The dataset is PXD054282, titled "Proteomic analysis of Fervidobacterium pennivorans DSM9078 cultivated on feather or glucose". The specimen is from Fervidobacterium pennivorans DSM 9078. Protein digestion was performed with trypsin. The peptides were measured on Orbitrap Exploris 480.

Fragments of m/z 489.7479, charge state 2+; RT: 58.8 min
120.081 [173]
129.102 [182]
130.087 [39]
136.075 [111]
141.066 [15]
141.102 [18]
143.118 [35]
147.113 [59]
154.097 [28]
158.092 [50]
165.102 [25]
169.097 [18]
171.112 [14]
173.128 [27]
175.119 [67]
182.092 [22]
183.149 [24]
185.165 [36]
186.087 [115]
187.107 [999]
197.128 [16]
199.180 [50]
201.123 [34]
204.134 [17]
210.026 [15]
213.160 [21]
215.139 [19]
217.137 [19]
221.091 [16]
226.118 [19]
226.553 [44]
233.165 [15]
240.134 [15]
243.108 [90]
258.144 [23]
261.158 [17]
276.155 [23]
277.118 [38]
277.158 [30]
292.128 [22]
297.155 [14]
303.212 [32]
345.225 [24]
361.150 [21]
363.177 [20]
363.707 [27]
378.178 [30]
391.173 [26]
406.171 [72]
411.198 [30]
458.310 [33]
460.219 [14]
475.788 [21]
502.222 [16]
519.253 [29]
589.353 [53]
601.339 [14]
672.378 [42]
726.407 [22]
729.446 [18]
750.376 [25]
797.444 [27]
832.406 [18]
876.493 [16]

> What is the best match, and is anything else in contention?
NAGYLSSVPA
Match probability: 98%

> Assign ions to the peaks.
m/z 187.107: y2
m/z 186.087: b2
m/z 243.108: b3
m/z 406.171: b4
m/z 519.253: b5
m/z 169.097: y2-H2O
m/z 158.092: a2
m/z 378.178: a4
m/z 173.128: int. LS-CO
m/z 197.128: int. VP
m/z 201.123: int. LS
m/z 221.091: int. GY
m/z 292.128: int. AGY
m/z 136.075: imm(Y)